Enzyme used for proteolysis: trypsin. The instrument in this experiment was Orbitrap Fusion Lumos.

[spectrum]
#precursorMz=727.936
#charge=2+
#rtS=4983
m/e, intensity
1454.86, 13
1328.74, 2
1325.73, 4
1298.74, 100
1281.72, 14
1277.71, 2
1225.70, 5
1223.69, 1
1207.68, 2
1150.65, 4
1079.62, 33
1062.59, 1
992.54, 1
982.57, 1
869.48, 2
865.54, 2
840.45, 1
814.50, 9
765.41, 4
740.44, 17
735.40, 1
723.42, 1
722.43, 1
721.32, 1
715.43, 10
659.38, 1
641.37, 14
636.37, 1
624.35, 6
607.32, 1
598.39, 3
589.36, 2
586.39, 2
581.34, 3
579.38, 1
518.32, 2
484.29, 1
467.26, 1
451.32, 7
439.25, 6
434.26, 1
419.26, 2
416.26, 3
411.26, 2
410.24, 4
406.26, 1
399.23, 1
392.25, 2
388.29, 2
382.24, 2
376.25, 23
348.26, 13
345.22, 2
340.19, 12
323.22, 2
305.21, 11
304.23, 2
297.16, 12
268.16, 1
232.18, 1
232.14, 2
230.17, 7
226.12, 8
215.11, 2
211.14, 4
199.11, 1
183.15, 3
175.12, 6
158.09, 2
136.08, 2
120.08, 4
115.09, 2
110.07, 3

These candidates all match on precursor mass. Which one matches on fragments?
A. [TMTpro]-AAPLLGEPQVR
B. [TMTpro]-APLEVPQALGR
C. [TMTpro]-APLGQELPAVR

B fits best.

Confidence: confident
Peak annotations:
y1-NH3	158.09
y1	175.12
y2-NH3	215.11
y2	232.14
internal PQA	297.16
whole tag	305.21
internal PLE	340.19
y3	345.22
a1	348.26
b1	376.25
y4-NH3	399.23
internal PQAL	410.24
y4	416.26
internal PLEV	439.25
internal PQALG	467.26
b3	586.39
y6-NH3	624.35
y6	641.37
b4	715.43
y7-NH3	723.42
y7	740.44
b5	814.50
y8	869.48
y9	982.57
y10-NH3	1062.59
y10	1079.62
parent	1454.86